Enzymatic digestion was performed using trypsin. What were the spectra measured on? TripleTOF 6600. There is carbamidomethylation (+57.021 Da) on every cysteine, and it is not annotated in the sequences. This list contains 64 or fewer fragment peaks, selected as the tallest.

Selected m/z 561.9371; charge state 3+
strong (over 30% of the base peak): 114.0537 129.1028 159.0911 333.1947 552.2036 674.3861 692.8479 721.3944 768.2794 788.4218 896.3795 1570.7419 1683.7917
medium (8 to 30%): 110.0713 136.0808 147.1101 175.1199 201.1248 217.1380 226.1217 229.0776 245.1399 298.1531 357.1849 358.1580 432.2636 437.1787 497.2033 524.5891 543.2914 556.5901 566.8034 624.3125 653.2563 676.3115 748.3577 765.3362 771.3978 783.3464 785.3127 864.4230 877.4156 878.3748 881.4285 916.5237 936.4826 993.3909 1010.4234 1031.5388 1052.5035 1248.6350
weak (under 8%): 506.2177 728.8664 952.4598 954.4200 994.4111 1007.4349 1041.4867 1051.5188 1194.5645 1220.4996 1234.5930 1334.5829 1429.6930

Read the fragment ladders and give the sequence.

From precursor m/z 561.9371 and charge 3+, the neutral mass comes to 1682.789 Da.

y series from the C-terminal end, starting value H2O + H+ (19.018):
y1 147.1101: +128.0923 = K
y2 333.1947: +186.0846 = W
y3 432.2636: +99.0689 = V
y5 674.3861: +242.1225 = a mass that would fit E + L/I, or K + N
y6 788.4218: +114.0357 = N
y7 916.5237: +128.1019 = K
y8 1031.5388: +115.0151 = D
y ion 1570.7419: +539.2031 = an unresolved gap
Between the last y ion and the whole peptide (MH+): 113.05 = A with the terminal +42.01

b ladder, read from the N-terminal end, beginning with a proton (1.007):
b1 114.0537: +113.0464 = A with the terminal +42.01
b2 229.0776: +115.0239 = D
b4 437.1787: +208.1011 = a mass that would fit A + H
b5 552.2036: +115.0249 = D
b6 653.2563: +101.0527 = T
b7 768.2794: +115.0231 = D
b8 896.3795: +128.1001 = K
b9 1010.4234: +114.0439 = N

That gives [Acetyl]-AD[gap 208.1011]DTDKN[gap 242.1225]VWK; these steps do not settle the rest.

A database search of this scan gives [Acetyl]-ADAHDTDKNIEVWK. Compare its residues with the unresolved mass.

AH accounts for the 208.1011 gap (calc. 208.096).
IE accounts for the 242.1225 gap (calc. 242.127).
Whole peptide: calculated 1682.790 Da, measured 1682.789.

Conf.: firm, 99%
Assignments: 110.07 (imm H) | 114.05 (b1) | 129.10 (y1-H2O) | 147.11 (y1) | 159.09 (imm W) | 229.08 (b2) | 333.19 (y2) | 432.26 (y3) | 437.18 (b4) | 497.20 (b9-NH3++) | 543.29 (y4-H2O) | 552.20 (b5) | 566.80 (y9++) | 624.31 (y10++) | 653.26 (b6) | 674.39 (y5) | 676.31 (b12++) | 692.85 (y11++) | 768.28 (b7) | 771.40 (y6-NH3) | 788.42 (y6) | 878.37 (b8-H2O) | 896.38 (b8) | 916.52 (y7) | 993.39 (b9-NH3) | 1010.42 (b9) | 1031.54 (y8) | 1334.58 (b12-NH3) | 1570.74 (y13) | 1683.79 (p)